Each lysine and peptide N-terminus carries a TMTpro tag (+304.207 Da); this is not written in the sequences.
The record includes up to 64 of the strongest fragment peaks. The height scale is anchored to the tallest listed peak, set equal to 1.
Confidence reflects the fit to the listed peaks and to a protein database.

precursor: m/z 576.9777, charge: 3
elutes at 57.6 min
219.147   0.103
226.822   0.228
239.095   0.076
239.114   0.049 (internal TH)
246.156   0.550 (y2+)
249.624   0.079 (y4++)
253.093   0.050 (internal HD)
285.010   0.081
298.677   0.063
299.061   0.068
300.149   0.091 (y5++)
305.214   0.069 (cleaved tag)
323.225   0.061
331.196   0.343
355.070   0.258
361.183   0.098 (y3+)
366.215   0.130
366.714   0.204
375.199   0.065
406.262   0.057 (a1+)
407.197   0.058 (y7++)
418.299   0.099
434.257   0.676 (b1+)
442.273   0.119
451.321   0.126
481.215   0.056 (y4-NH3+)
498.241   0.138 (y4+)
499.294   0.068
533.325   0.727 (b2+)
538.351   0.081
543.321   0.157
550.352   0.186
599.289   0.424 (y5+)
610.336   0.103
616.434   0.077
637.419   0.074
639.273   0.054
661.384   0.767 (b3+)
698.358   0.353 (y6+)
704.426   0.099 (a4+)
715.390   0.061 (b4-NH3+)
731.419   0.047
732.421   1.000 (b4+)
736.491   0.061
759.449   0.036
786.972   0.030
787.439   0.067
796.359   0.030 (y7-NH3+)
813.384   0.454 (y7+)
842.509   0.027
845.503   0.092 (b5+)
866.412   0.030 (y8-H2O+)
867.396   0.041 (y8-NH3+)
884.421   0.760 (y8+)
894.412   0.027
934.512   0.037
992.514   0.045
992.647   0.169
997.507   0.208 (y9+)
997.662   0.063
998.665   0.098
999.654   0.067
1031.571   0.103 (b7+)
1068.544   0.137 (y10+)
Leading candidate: EVQALADVTHDAR, almost certain
PTMs: only the fixed ones
Precursor error: -0.8 ppm
Explained intensity: 67%
Bond coverage: 11 of 12
Neutral mass: 1727.911 Da

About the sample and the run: Protease: trypsin. Instrument of acquisition: Orbitrap Fusion Lumos.